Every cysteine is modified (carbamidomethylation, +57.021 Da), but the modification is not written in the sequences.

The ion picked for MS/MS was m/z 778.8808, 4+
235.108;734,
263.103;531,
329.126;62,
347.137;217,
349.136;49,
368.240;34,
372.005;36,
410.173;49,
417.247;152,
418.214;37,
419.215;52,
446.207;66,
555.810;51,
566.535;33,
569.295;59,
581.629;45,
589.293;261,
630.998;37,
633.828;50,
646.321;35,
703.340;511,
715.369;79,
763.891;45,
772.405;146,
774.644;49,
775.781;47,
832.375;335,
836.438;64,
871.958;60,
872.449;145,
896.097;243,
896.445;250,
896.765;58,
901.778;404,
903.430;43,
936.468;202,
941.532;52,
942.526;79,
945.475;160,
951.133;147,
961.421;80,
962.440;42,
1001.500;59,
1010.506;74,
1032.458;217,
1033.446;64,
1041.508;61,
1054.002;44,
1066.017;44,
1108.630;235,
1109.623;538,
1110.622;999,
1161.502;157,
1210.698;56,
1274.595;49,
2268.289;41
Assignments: 417.247 y3 +LER, 589.293 y5 +GD, 703.340 y6 +N, 832.375 y7 +E, 961.421 y8 +E, 1032.458 y9 +A, 1161.502 y10 +E, 1274.595 y11 +L, 901.778 y23^3+, 263.103 b2 +DF, 410.173 b3 +F, 235.108 a2, 569.295 int PDVEK
Sequences that fit:
#1 DFFPDVEKLQAQKEYLEAEENGDLER [90%]
Mods: none
Elemental formula: C137H206N34O49
Precursor mass error: +8.6 ppm
Bonds covered: 10 of 25
Source protein: Splicing factor ESS-2 homolog (ESS2, Q96DF8)
Location: 54-79
Taxon: Homo sapiens

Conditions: The origin of the sample is Homo sapiens. Recorded for this sample: strain: HEK293T; material: cells. Proteolysis was carried out with trypsin. Note that fragmentation was by HCD.